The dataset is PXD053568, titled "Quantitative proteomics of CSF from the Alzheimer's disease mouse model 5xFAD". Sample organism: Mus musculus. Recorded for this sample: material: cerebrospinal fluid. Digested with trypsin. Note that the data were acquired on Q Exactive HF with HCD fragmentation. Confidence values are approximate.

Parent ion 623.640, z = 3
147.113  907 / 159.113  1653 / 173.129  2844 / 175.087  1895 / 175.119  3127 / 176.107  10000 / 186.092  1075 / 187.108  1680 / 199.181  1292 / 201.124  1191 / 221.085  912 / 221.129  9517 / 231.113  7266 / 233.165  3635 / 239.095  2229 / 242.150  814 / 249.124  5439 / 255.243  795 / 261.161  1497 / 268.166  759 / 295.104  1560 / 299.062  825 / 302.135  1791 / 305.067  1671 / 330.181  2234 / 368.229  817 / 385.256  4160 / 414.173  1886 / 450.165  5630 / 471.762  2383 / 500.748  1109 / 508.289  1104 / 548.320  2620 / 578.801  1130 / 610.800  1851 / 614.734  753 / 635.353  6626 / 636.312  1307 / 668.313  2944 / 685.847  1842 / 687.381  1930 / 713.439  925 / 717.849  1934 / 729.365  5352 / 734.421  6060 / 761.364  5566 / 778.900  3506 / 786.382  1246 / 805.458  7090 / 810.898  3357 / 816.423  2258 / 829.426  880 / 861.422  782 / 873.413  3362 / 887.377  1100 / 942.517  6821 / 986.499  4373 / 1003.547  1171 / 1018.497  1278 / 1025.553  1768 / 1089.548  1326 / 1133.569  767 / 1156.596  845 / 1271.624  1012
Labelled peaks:
- y1 +R, 175.119
- y3 +PL, 385.256
- y4 +Y, 548.320
- y5 +S, 635.353
- y6 +V, 734.421
- y7 +A, 805.458
- y8 +H, 942.517
- y8²⁺, 471.762
- y9 +M[+15.9949], 1089.548
- y10²⁺ +M, 610.800
- y11²⁺ +D, 668.313
- y12²⁺ +V, 717.849
- y13²⁺ +S, 761.364
- y14²⁺ +V, 810.898
- y15²⁺ +T, 861.422
- b2 +FT, 249.124
- y3-NH3, 368.229
- y9-CH4SO, 1025.553
- y10-CH4SO, 1156.596
- y10-CH4SO²⁺, 578.801
- y11-CH4SO, 1271.624
- y11-CH4SO²⁺, 636.312
- y12-CH4SO²⁺, 685.847
- y13-CH4SO²⁺, 729.365
- y14-CH4SO²⁺, 778.900
- y15-CH4SO²⁺, 829.426
- b2-H2O, 231.113
- b3-H2O, 330.181
- a2, 221.129
- VS-CO internal, 159.113
- TV-CO internal, 173.129
- VS internal, 187.108
- TV internal, 201.124
- SVD internal, 302.135
Peptide: FTVSVDMM[+15.9949]HAVSYPLR
Posterior probability: 0.80
Not ruled out: FTVSVDM[+15.9949]MHAVSYPLR (prob. 0.15)
Too few site-determining ions to place the modification firmly.
Source protein: Alpha-2-antiplasmin (Serpinf2, Q61247)
Organism: Mus musculus